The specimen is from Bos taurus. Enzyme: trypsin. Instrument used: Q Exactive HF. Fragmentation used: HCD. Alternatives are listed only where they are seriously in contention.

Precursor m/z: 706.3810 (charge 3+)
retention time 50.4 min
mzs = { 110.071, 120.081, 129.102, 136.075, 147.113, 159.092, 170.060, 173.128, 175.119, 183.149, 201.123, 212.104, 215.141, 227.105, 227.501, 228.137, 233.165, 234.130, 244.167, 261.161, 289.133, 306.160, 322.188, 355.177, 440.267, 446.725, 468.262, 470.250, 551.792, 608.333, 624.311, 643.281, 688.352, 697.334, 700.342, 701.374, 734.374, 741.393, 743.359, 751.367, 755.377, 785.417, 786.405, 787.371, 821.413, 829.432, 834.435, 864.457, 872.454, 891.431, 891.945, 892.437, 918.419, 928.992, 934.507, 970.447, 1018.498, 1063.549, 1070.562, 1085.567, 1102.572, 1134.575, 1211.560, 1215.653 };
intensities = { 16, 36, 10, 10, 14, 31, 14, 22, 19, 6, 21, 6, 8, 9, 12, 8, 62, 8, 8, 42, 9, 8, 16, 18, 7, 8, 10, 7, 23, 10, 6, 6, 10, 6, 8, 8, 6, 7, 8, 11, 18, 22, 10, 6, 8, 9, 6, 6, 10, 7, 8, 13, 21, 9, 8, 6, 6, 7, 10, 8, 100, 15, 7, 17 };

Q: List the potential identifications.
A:
  LFLSSPAWLPLHGVEHSAR (0.99)

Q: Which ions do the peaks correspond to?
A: 1102.57 is y10, 233.17 is a2, 261.16 is b2, 120.08 is imm(F), 159.09 is imm(W), 551.79 is y10^2+, 785.42 is y14^2+, 173.13 is int LS-28, 201.12 is int LS, 175.12 is y1, 355.18 is int PAW, 755.38 is y7, 1215.65 is y11, 110.07 is imm(H), 892.44 is y8, 468.26 is int PAWL, 872.45 is y16^2+, 608.33 is y11^2+, 928.99 is y17^2+, 446.73 is y8^2+, 701.37 is y12^2+, 470.25 is y4